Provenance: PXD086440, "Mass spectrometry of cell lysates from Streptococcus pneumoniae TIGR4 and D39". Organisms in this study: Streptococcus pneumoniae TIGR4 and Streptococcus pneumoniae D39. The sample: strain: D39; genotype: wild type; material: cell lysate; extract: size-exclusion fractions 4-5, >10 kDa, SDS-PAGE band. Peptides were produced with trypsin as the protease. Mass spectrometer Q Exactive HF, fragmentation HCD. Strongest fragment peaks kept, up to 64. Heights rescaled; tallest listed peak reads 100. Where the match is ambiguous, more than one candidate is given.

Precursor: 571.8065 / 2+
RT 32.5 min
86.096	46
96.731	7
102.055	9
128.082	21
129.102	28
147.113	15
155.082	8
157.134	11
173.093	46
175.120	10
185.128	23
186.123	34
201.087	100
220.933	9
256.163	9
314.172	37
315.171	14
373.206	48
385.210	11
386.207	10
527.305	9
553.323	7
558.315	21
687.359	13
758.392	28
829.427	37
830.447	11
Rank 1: AELAAEGKPEK
Posterior probability: 99%
Alternative assignments: none found
Monoisotopic mass: 1141.5979 Da
Backbone bonds with an ion: 7 of 10
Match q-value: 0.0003
Protein match: Elongation factor Ts (tsf, Q04HW4)
Residues: 253-263
Observed mass: 1141.598 Da
Order taken from the database: A1-E2, G7-K8, P9-E10
Assignments:
| m/z | ion |
|---|---|
| 201.087 | b2 |
| 373.206 | y3 |
| 86.096 | immonium L/I |
| 173.093 | a2 |
| 314.172 | b3 |
| 829.427 | y8 |
| 186.123 | int GK |
| 129.102 | y1-H2O |
| 758.392 | y7 |
| 185.128 | int LA |
| 558.315 | y5 |
| 147.113 | y1 |
| 687.359 | y6 |
| 157.134 | int LA-CO |
| 385.210 | b4 |
| 102.055 | immonium E |
| 256.163 | int LAA |